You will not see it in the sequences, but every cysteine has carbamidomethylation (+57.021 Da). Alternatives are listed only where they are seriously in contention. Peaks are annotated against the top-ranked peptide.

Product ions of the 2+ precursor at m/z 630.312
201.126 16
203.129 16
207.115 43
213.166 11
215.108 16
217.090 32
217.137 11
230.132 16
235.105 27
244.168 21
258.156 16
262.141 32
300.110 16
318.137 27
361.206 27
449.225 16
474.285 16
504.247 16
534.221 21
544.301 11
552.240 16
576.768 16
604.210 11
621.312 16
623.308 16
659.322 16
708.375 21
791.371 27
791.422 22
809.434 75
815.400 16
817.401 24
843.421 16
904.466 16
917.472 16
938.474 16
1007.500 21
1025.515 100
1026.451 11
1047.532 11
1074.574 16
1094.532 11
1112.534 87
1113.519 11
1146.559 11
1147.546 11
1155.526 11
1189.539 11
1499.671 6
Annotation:
207.115  a2
235.105  b2
262.141  y2
361.206  y3
474.285  y4
504.247  y9-H2O++
534.221  b5-H2O
552.240  b5
621.312  prec-H2O++
708.375  y6
791.422  y7-H2O
809.434  y7
938.474  y8
1007.500  y9-H2O
1025.515  y9
1094.532  y10-H2O
1112.534  y10
1113.519  b10
Proposed peptide: FSSETSFLVDK, 99%
Chemical formula: C57H86N12O20
Cleavages seen: 9 of 10
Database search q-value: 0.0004
Order taken from the database: S6-F7

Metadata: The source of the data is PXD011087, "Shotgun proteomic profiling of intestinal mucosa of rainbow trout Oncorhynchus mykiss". The sample was obtained from Oncorhynchus mykiss. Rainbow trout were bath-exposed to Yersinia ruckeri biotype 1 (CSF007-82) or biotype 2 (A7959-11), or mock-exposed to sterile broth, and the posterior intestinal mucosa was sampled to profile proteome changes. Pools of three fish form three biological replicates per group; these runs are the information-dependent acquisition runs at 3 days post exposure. Sample conditions: material: posterior intestinal mucosa; treatment: Yersinia ruckeri biotype 2 (A7959-11) bath exposure; time: 3 days post exposure; extract: FASP tryptic digest. Digestion enzyme: trypsin. MS instrument: TripleTOF 5600.